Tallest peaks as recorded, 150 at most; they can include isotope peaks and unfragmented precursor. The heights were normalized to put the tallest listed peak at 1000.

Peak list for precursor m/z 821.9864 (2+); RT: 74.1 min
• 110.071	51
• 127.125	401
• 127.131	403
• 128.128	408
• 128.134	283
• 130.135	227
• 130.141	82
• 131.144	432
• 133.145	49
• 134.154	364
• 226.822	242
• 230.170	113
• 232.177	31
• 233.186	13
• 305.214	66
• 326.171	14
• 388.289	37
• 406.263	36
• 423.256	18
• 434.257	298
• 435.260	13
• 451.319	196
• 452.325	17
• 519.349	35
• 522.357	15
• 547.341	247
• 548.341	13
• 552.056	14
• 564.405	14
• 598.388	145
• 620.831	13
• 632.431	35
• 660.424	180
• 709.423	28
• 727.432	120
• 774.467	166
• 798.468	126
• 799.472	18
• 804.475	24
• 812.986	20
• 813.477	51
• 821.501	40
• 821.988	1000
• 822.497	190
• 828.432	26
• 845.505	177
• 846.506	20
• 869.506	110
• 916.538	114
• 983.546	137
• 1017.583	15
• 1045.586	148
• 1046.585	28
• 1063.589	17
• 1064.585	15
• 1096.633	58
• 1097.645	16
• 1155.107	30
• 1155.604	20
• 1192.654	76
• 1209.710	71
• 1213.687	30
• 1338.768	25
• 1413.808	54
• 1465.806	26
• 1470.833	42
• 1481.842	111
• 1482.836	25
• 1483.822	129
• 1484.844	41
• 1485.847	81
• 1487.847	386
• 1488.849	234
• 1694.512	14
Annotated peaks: 451.319 y1 +K(tmtpro), 598.388 y2 +F, 727.432 y3 +E, 798.468 y4 +A, 869.506 y5 +A, 983.546 y6 +N, 1096.633 y7 +I, 1209.710 y8 +L, 434.257 b1 +(tmtpro)-E, 547.341 b2 +L, 660.424 b3 +I, 774.467 b4 +N, 845.505 b5 +A, 916.538 b6 +A, 1045.586 b7 +E, 1192.654 b8 +F, 709.423 y3-H2O, 406.263 a1, 519.349 a2, 632.431 a3, 1017.583 a7, 812.986 prec-H2O++, 813.477 prec-NH3++, 821.988 prec++, 305.214 intact tag, 127.125 tag reporter, 127.131 tag reporter, 128.128 tag reporter, 128.134 tag reporter, 130.135 tag reporter, 130.141 tag reporter, 131.144 tag reporter, 133.145 tag reporter, 134.154 tag reporter, 435.260 b1 isotope, 452.325 y1 isotope, 548.341 b2 isotope, 799.472 y4 isotope, 822.497 prec++ isotope, 846.506 b5 isotope, 1046.585 b7 isotope, 1097.645 y7 isotope
Call: (tmtpro)-ELINAAEFK(tmtpro)
Match confidence: near certain
Modifications: a TMTpro tag on the N-terminus and a TMTpro tag on K9
Theoretical neutral mass: 1641.9587 Da
Matched intensity: 77%
Backbone bonds with an ion: 8 of 8
Precursor neutral mass: 1641.958 Da

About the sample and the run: The sample was digested using trypsin. Mass spectrometer: Orbitrap Fusion Lumos.